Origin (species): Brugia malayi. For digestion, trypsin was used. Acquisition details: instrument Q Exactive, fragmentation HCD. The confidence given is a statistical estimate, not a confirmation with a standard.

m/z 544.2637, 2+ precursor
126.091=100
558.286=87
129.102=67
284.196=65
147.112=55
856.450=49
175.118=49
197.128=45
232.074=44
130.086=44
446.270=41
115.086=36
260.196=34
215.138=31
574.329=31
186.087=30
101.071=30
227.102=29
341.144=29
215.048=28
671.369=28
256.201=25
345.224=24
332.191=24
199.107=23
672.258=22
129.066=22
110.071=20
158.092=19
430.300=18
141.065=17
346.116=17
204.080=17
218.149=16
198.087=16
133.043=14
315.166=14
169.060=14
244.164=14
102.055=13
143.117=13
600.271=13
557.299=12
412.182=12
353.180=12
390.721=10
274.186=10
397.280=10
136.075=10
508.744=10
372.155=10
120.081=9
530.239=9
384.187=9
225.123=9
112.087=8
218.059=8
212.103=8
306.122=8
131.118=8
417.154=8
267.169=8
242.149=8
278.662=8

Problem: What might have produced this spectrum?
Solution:
- AC(cam)GQLPENAK: 99%

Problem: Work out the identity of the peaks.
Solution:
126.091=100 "?"
558.286=87 "y5"
129.102=67 "y1-18"
284.196=65 "?"
147.112=55 "y1"
856.450=49 "y8"
175.118=49 "?"
197.128=45 "?"
232.074=44 "b2"
130.086=44 "y1-17"
446.270=41 "?"
115.086=36 "?"
260.196=34 "?"
215.138=31 "?"
574.329=31 "?"
186.087=30 "?"
101.071=30 "Imm-Q"
227.102=29 "?"
341.144=29 "int. PEN"
215.048=28 "?"
671.369=28 "y6"
256.201=25 "?"
345.224=24 "?"
332.191=24 "y3"
199.107=23 "?"
672.258=22 "?"
129.066=22 "?"
110.071=20 "?"
158.092=19 "?"
430.300=18 "?"
141.065=17 "?"
346.116=17 "int. C(cam)GQ"
204.080=17 "a2"
218.149=16 "y2"
198.087=16 "?"
133.043=14 "Imm-C(cam)"
315.166=14 "y3-17"
169.060=14 "?"
244.164=14 "?"
102.055=13 "Imm-E"
143.117=13 "?"
600.271=13 "?"
557.299=12 "?"
412.182=12 "int. PENA"
353.180=12 "?"
390.721=10 "?"
274.186=10 "?"
397.280=10 "?"
136.075=10 "?"
508.744=10 "y9(2+)"
372.155=10 "?"
120.081=9 "?"
530.239=9 "b5"
384.187=9 "?"
225.123=9 "?"
112.087=8 "?"
218.059=8 "?"
212.103=8 "?"
306.122=8 "?"
131.118=8 "?"
417.154=8 "b4"
267.169=8 "?"
242.149=8 "?"
278.662=8 "?"